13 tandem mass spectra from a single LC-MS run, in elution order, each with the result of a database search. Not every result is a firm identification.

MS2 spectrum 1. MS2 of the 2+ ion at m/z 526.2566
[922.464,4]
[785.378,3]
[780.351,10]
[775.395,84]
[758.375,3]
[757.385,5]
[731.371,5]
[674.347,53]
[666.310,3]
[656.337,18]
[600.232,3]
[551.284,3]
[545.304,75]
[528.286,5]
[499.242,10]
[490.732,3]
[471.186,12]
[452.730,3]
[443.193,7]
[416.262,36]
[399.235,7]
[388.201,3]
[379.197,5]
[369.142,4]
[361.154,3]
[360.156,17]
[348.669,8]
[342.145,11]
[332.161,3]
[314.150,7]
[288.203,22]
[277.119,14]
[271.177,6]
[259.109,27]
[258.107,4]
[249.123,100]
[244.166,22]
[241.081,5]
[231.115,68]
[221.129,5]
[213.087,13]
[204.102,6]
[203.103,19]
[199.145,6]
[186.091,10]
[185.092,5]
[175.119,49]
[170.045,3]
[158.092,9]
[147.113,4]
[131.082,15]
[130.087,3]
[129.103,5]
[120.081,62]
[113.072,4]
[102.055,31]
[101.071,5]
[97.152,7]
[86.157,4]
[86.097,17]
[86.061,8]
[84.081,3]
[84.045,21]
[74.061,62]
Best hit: [Carbamidomethyl]-TLNDFDAAK (35%); or EFPTSTQNK (5%)
More than one sequence is compatible with the scan.
Peak labels for the first candidate:
immonium T	74.061
immonium K-NH3	84.081
immonium L/I	86.097
immonium F	120.081
y_1-H2O	129.103
y_1-NH3	130.087
a_1	131.082
y_1	147.113
a_2	244.166
y_3-H2O	271.177
y_5	551.284
y_6	666.310
y_7	780.351

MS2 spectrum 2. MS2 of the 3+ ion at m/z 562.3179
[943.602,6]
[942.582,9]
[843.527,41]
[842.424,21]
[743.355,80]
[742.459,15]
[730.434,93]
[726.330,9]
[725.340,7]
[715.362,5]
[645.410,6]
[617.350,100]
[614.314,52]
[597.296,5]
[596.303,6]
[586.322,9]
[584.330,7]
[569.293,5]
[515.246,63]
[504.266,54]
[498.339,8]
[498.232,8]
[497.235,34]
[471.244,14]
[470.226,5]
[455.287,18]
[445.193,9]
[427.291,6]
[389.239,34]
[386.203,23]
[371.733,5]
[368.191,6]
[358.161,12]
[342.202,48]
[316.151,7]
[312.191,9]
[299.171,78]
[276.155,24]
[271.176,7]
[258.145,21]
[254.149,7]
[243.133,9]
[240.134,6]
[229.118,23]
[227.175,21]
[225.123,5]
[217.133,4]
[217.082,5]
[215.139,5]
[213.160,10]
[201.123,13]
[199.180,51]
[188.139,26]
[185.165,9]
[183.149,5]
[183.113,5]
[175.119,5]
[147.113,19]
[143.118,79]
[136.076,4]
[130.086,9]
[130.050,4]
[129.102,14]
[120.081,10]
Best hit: [Carbamidomethyl]-LQSEVEVLIIDLEK (70%)
Peak labels:
y_1-H2O	129.102
y_1-NH3	130.086
a_1	143.118
y_1	147.113
internal-VL-CO	185.165
internal-LI-CO	199.180
internal-EV-CO	201.123
internal-VL	213.160
internal-LE-CO	215.139
internal-SE	217.082
internal-LE-H2O	225.123
internal-LI	227.175
internal-EV	229.118
internal-LE	243.133
y_2-H2O	258.145
a_2	271.176
y_2	276.155
b_2	299.171
internal-SEV	316.151
internal-EVL	342.202
internal-EVE	358.161
b_3-H2O	368.191
b_3	386.203
y_3	389.239
internal-SEVE	445.193
internal-EVLI	455.287
internal-IDLE	471.244
b_4-H2O	497.235
y_4	504.266
b_4	515.246
a_5	586.322
b_5-H2O	596.303
b_5	614.314
y_5	617.350
a_6	715.362
b_6-H2O	725.340
b_6-NH3	726.330
y_6	730.434
b_6	743.355
b_7	842.424
y_8	942.582

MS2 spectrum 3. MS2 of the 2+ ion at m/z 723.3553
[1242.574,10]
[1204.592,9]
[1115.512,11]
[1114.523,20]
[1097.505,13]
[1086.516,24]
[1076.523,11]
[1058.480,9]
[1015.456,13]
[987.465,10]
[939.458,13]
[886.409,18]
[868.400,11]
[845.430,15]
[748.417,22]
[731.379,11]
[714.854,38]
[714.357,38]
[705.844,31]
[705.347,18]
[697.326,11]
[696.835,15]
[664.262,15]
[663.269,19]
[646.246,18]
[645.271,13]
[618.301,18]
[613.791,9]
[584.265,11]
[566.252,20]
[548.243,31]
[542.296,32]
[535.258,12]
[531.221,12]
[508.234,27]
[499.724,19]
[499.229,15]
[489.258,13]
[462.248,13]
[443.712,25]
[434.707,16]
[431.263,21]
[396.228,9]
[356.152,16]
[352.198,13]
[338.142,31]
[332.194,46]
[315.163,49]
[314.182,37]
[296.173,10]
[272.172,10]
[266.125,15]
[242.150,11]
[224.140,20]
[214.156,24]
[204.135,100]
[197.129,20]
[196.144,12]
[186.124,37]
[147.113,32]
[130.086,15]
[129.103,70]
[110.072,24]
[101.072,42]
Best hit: QLQHQLNEVQGK, carrying an aluminium ion in place of three protons (+23.958 Da) at an undetermined site (90%)
Peak labels:
a_1	101.072
immonium H	110.072
y_1-H2O	129.103
y_1-NH3	130.086
y_1	147.113
y_2-H2O	186.124
y_2	204.135
a_2	214.156
b_2-H2O	224.140
b_2	242.150
internal-QH	266.125
y_3-H2O	314.182
y_3-NH3	315.163
y_3	332.194
b_3-H2O	352.198
y_4	431.263
b_4-H2O	489.258
b_8-H2O²⁺	499.229
b_8-NH3²⁺	499.724
b_8²⁺	508.234
y_5-H2O	566.252
y_5	584.265
b_5-NH3	618.301
prec-H2O²⁺	714.357
prec-NH3²⁺	714.854
b_6-NH3	731.379
b_6	748.417
b_7-NH3	845.430
y_8	939.458
a_8	987.465
b_8	1015.456
y_9	1076.523
b_9-NH3	1097.505
b_9	1114.523
b_10	1242.574

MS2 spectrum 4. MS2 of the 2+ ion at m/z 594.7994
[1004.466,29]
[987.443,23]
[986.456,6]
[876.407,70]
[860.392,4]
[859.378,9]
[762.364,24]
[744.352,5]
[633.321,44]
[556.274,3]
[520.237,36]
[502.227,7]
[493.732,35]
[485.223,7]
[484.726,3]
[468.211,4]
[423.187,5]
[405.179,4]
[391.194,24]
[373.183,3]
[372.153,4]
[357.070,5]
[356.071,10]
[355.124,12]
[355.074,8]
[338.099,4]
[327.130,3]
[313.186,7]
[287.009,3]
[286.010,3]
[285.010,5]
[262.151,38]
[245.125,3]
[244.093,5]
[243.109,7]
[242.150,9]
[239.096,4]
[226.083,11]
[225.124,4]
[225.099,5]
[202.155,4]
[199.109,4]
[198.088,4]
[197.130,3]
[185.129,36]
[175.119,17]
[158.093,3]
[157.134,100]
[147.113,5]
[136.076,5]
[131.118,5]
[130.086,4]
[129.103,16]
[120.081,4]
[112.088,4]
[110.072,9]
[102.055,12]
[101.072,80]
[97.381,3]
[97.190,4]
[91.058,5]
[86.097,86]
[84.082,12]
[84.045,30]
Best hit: ALQNELEESR (99%)
Calculated mass: 1187.5782 Da | Residues whose order the peaks leave open: A1-L2
Peak labels:
immonium E-H2O	84.045
immonium L/I	86.097
immonium Q	101.072
immonium E	102.055
immonium R-NH3	112.088
a_2	157.134
y_1-NH3	158.093
y_1	175.119
b_2	185.129
internal-NE-H2O	226.083
internal-LQ	242.150
internal-QN	243.109
internal-NE	244.093
y_2-NH3	245.125
y_2	262.151
b_3	313.186
internal-QNE	372.153
y_3-H2O	373.183
y_3	391.194
y_8-H2O²⁺	493.732
y_4-H2O	502.227
y_4	520.237
b_5	556.274
y_5	633.321
y_6-H2O	744.352
y_6	762.364
y_7-NH3	859.378
y_7	876.407
y_8-H2O	986.456
y_8-NH3	987.443
y_8	1004.466

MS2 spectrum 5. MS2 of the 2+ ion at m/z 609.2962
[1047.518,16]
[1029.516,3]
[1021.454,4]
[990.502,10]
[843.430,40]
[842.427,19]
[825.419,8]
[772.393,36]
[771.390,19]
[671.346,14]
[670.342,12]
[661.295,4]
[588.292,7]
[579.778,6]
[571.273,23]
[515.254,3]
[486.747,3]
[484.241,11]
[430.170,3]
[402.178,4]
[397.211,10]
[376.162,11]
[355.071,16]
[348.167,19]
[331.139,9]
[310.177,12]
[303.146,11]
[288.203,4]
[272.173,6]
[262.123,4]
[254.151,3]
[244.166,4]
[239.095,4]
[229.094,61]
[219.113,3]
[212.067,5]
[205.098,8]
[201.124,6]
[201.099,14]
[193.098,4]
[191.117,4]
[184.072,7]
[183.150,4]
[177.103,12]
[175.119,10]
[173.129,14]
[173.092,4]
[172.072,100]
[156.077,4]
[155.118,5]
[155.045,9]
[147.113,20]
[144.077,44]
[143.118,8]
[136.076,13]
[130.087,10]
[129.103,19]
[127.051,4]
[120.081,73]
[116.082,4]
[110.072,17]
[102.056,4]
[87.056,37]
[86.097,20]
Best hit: [Carbamidomethyl]-GGGFATVSSSYK (70%)
Peak labels:
a_1	87.056
immonium F	120.081
y_1-H2O	129.103
y_1-NH3	130.087
immonium Y	136.076
a_2	144.077
y_1	147.113
b_2	172.072
internal-AT	173.092
internal-TV-CO	173.129
internal-GF-CO	177.103
internal-FA-CO	191.117
a_3	201.099
internal-TV	201.124
internal-GF	205.098
internal-FA	219.113
b_3	229.094
y_2	310.177
a_4	348.167
b_4	376.162
y_3	397.211
y_4	484.241
y_10-NH3²⁺	515.254
y_5	571.273
y_6	670.342
y_7	771.390
y_8	842.427

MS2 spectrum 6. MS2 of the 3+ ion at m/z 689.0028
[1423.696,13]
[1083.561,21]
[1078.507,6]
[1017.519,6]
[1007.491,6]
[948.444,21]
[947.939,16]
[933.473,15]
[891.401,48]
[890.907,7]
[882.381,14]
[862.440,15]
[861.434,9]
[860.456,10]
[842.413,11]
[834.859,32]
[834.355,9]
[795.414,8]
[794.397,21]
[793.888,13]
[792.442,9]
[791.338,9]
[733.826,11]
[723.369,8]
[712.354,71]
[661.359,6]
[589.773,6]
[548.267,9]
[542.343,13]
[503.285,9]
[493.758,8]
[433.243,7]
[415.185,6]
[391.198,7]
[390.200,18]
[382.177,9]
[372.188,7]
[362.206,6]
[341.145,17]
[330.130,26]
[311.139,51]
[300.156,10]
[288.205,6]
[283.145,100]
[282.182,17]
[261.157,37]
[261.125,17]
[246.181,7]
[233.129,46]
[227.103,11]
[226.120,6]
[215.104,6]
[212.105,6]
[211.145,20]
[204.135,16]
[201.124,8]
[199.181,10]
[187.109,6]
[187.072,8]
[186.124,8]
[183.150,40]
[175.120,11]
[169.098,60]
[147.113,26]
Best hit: FYAPYPENPH[Carbamidomethyl]SYPQAVK (55%); or FYAPYPENPHSYPQAVK[Carbamidomethyl] (10%)
Too few site-determining ions to place the modification firmly.
Peak labels for the first candidate:
y_1	147.113
y_2	246.181
a_2	283.145
b_2	311.139
internal-PEN	341.145
b_3	382.177
y_8²⁺	493.758
y_12²⁺	712.354
y_13²⁺	793.888
y_13²⁺+i	794.397
y_14²⁺	842.413
y_9	1083.561
y_12	1423.696

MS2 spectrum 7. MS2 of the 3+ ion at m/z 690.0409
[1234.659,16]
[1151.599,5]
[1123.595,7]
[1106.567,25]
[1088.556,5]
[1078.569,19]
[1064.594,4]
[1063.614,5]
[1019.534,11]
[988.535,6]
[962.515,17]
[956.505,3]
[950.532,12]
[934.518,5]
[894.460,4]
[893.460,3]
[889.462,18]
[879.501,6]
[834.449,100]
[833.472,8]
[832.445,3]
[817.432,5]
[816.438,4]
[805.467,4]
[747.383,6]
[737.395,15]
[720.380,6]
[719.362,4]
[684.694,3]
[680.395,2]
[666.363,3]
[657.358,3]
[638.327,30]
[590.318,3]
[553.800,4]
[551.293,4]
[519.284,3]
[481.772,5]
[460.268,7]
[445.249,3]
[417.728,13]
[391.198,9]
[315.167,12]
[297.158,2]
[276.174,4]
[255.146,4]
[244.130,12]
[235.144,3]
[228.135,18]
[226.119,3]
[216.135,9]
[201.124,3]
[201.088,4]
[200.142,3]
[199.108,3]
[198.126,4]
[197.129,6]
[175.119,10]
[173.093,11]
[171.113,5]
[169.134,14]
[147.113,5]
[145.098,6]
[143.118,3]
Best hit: [Carbamidomethyl]-VFRPYLEGSKPVSTFQR (85%)
Calculated mass: 2067.0902 Da | Residues whose order the peaks leave open: F2-R3, P4-Y5, T14-Q16
Peak labels:
internal-PV-CO	169.134
y_1	175.119
internal-PV	197.129
internal-SK	216.135
a_2	276.174
y_7²⁺	417.728
b_3	460.268
y_8²⁺	481.772
y_4	551.293
y_10²⁺	553.800
y_5	638.327
b_11-H2O²⁺	657.358
b_11²⁺	666.363
b_5	720.380
y_6	737.395
y_13-H2O²⁺	747.383
b_6-NH3	816.438
y_7-NH3	817.432
b_6	833.472
y_7	834.449
a_7	934.518
y_16²⁺	956.505
b_7	962.515
b_8	1019.534
a_9	1078.569
b_9-H2O	1088.556
b_9	1106.567
b_10	1234.659

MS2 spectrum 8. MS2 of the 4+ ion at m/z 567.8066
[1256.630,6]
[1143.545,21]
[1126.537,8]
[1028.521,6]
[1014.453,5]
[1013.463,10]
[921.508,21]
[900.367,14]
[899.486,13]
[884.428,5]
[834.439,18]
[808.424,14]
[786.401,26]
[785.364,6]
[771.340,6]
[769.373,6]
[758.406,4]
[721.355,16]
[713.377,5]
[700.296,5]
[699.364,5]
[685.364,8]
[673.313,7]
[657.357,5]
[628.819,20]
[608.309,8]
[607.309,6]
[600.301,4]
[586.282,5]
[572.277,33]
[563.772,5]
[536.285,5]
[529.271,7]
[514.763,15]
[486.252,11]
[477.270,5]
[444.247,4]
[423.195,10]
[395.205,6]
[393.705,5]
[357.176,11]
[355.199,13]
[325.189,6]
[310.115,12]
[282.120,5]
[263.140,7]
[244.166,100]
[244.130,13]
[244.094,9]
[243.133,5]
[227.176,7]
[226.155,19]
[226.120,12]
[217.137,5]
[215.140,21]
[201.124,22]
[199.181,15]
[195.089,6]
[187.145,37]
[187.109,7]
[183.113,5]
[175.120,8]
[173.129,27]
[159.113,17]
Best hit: LSVDKNELLLN[Deamidated]GHLNYAEPK (99%)
Calculated mass: 2267.1798 Da | Residues whose order the peaks leave open: L1-S2, V3-N6, P19-K20
Peak labels:
a_2	173.129
b_2-H2O	183.113
y_3²⁺	187.109
internal-GH	195.089
internal-LL-CO	199.181
b_2	201.124
internal-EL-CO	215.140
y_2-H2O	226.155
internal-LL	227.176
internal-EL	243.133
internal-NE	244.094
internal-DK	244.130
y_2	244.166
internal-N[Deamidated]GH	310.115
y_3-H2O	355.199
internal-NEL	357.176
b_7²⁺	393.705
y_4	444.247
y_8²⁺	486.252
y_9²⁺	514.763
y_10²⁺	572.277
y_5	607.309
y_11²⁺	628.819
b_6	657.357
y_12²⁺	685.364
y_6	721.355
a_7	758.406
b_7-NH3	769.373
b_7	786.401
y_7	834.439
b_8	899.486
y_9	1028.521
y_10	1143.545
y_11	1256.630

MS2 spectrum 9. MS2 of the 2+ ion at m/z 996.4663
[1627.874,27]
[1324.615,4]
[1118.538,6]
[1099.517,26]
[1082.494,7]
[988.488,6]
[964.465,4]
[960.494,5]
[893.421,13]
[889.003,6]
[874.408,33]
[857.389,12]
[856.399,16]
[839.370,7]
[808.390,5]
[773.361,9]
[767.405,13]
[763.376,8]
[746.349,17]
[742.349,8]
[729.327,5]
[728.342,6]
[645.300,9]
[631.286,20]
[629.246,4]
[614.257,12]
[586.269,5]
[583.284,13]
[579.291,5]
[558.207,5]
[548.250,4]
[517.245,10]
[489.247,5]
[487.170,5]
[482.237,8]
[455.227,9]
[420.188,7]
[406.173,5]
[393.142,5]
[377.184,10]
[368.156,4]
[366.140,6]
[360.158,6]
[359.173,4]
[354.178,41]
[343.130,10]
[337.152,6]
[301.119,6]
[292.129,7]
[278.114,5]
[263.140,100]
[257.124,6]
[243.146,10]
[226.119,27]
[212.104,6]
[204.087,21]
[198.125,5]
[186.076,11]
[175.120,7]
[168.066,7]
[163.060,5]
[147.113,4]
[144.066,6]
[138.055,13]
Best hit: TPQQQYQPQPQQYNPF (99%)
Calculated mass: 1990.9173 Da | Residues whose order the peaks leave open: T1-Q4, P8-Q9, P10-Q11, Q12-Y13, P15-F16
Peak labels:
y_2	263.140
internal-PQQ	354.178
y_3-H2O	359.173
y_3-NH3	360.158
y_3	377.184
internal-QYN	406.173
internal-QQY	420.188
b_4	455.227
internal-PQQQ	482.237
internal-QYQP	517.245
internal-QQQY	548.250
internal-PQPQQ	579.291
b_5	583.284
internal-PQQYN	631.286
internal-PQQQY	645.300
b_6-H2O	728.342
b_6-NH3	729.327
internal-PQPQQY	742.349
b_6	746.349
internal-PQQQYQ	773.361
b_7-H2O	856.399
b_7-NH3	857.389
b_7	874.408
y_7	893.421
b_9-NH3	1082.494
b_9	1099.517
y_9	1118.538
b_11	1324.615

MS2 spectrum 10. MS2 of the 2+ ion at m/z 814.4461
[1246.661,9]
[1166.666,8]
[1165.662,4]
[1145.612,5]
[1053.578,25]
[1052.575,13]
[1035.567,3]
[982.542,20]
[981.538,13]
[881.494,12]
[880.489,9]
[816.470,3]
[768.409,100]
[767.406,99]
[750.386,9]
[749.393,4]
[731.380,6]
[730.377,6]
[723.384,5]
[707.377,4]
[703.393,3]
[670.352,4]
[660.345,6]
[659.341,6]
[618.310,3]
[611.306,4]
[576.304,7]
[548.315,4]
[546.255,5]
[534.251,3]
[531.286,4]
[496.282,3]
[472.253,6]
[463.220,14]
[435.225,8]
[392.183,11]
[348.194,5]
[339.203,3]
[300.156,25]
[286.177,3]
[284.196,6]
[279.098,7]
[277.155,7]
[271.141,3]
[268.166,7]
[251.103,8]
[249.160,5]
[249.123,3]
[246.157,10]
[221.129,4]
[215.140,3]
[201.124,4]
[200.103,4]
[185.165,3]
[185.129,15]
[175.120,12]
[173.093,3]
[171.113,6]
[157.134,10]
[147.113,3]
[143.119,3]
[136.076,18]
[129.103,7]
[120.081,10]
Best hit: ALDYLATLPPTPEAR (99%)
Calculated mass: 1626.8617 Da | Residues whose order the peaks leave open: A1-L2, P10-T11, P12-E13
Peak labels:
immonium Y	136.076
a_2	157.134
internal-AT	173.093
y_1	175.120
b_2	185.129
internal-TL	215.140
y_2	246.157
internal-YL-CO	249.160
internal-DY-CO	251.103
internal-LAT-H2O	268.166
internal-YL	277.155
internal-DY	279.098
internal-LAT	286.177
b_3	300.156
internal-YLA	348.194
internal-LDY	392.183
a_4	435.225
b_4	463.220
y_4	472.253
b_5	576.304
y_6	670.352
b_7-H2O	730.377
y_7-H2O	749.393
y_7-NH3	750.386
y_7	767.406
y_8	880.489
y_9	981.538
y_10	1052.575
y_11	1165.662

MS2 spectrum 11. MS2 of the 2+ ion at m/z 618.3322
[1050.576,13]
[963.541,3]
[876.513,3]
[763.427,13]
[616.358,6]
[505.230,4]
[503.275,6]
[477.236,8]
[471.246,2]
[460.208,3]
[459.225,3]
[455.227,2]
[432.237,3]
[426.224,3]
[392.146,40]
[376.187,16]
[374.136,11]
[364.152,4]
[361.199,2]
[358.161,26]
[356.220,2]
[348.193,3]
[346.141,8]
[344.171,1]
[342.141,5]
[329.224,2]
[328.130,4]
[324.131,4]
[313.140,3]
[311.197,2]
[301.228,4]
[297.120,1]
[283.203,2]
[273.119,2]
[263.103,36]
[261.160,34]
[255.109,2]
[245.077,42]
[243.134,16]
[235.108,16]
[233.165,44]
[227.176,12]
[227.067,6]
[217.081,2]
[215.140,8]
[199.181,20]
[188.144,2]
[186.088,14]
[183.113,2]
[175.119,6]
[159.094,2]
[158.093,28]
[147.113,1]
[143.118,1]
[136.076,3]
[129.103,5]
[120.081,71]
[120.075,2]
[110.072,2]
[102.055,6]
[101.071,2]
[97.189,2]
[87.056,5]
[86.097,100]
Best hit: [Carbamidomethyl]-GASSLFLAAWR (65%)
Peak labels:
immonium L/I	86.097
a_1	87.056
immonium F	120.081
a_2	158.093
immonium W	159.094
y_1	175.119
b_2	186.088
internal-LF-CO	233.165
b_3-H2O	255.109
internal-LF	261.160
b_3	273.119
b_4-H2O	342.141
y_2-NH3	344.171
internal-SLF	348.193
y_2	361.199
y_3	432.237
b_5-H2O	455.227
y_4	503.275
y_5	616.358
y_6	763.427
y_7	876.513
y_8	963.541
y_9	1050.576

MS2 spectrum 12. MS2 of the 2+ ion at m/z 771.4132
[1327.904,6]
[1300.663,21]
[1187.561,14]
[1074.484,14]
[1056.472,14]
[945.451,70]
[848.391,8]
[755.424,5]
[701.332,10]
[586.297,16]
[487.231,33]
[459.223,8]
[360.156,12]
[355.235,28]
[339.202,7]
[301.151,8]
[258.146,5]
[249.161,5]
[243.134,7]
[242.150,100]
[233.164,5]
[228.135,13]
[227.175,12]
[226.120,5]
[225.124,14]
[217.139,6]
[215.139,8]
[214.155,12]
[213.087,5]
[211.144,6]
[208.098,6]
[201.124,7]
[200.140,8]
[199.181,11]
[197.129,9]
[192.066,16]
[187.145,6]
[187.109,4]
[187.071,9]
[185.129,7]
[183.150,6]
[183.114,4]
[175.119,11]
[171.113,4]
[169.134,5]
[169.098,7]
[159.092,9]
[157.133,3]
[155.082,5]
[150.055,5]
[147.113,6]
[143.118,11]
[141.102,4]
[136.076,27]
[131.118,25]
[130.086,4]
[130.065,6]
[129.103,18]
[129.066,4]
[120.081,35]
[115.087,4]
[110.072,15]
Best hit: LQLLEPFDVWD[Dehydrated]GK (85%)
Calculated mass: 1540.7926 Da | Residues whose order the peaks leave open: L1-Q2, D11-G12
Peak labels:
immonium F	120.081
y_1-H2O	129.103
y_1-NH3	130.086
y_1	147.113
immonium W	159.092
y_2-NH3	187.109
internal-LL-CO	199.181
a_2	214.155
internal-LE-CO	215.139
b_2-NH3	225.124
internal-LL	227.175
b_2	242.150
internal-LE	243.134
y_3	301.151
b_3	355.235
internal-PFD	360.156
internal-PFDV	459.223
y_4	487.231
y_5	586.297
y_6	701.332
y_7	848.391
y_8	945.451
y_9-H2O	1056.472
y_9	1074.484
y_10	1187.561
y_11	1300.663

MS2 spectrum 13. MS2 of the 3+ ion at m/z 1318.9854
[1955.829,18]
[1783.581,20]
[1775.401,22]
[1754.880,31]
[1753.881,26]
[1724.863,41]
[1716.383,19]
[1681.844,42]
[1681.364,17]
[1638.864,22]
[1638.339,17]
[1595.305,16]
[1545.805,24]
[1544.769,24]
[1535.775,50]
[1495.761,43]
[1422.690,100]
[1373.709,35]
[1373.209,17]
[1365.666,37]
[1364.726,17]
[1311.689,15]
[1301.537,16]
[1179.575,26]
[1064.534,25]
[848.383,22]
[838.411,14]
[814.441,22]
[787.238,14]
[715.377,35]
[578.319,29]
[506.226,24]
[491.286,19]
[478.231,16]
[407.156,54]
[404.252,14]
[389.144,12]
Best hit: SFGDVSSSVVEDFGLAYKQ[Deamidated]LAAFIGSVDSYVHSSASVK (45%); or SFGDVSSSVVEDFGLAYKQLAAFIGSVDSYVHSSASVK via the M+1 peak (30%)
Either deamidation, or the instrument picked a heavier isotope.
Peak labels for the first candidate:
b_4-H2O	389.144
y_4	404.252
b_4	407.156
a_5	478.231
y_5	491.286
b_5	506.226
y_6	578.319
y_7	715.377
y_8	814.441
b_9-H2O	848.383
y_10	1064.534
y_11	1179.575
y_26-H2O²⁺	1364.726
y_13	1365.666
y_26²⁺	1373.709
y_14	1422.690
y_28²⁺	1495.761
y_15	1535.775
y_31²⁺	1638.339
y_32²⁺	1681.844
y_33-H2O²⁺	1716.383
y_17	1753.881
y_17+i	1754.880

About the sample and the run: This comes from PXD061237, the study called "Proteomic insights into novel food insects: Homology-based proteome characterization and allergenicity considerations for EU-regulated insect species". Sample details: material: dried whole insect powder. The digest was prepared with trypsin. Spectrometer: Q Exactive HF.